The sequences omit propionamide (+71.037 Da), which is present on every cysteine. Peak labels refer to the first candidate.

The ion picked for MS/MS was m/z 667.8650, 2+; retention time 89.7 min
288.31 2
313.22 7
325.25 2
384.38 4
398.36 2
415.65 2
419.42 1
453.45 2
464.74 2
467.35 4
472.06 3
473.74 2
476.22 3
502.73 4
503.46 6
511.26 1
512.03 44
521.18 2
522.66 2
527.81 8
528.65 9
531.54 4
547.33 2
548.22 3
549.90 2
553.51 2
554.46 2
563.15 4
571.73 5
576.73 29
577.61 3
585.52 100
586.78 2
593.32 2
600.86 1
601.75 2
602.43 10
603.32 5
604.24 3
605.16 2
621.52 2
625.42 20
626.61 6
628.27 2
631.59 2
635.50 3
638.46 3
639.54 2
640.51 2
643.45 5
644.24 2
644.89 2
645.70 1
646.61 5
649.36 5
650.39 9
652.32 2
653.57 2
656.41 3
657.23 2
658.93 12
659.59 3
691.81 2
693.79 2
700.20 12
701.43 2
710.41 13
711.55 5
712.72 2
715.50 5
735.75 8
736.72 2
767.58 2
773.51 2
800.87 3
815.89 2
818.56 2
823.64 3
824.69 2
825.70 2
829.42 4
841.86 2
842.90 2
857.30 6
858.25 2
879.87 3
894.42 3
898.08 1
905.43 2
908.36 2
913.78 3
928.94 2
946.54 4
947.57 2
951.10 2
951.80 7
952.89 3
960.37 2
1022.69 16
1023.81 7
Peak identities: 313.22 (y2); 384.38 (y3); 710.41 (y6); 625.42 (b5); 823.64 (b7); 1022.69 (b9); 512.03 (b9++); 585.52 (b10++); 658.93 (precursor-H2O++); 626.61 (b5 13C); 711.55 (y6 13C); 824.69 (b7 13C); 1023.81 (b9 13C)
Leading candidate: RLQLNPTQAFF (near certain)
Modifications: none; Elemental formula: C62H95N17O16; Calculated mass: 1333.7143 Da; Error: +0.9 ppm; Explained intensity: 45%; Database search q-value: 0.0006; Protein match: Microtubule-associated protein 1 light chain 3 alpha (MAP1LC3A, Q9H492); Species: Homo sapiens; Observed mass: 1333.715 Da; Specificity: one end was not made by the enzyme

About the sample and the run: This sample is of Homo sapiens origin. Sample conditions: material: neurons. Protease: trypsin. Fragmentation: CID; instrument: LTQ Orbitrap Velos. Fragment masses are of low resolution, good to about 0.5 m/z.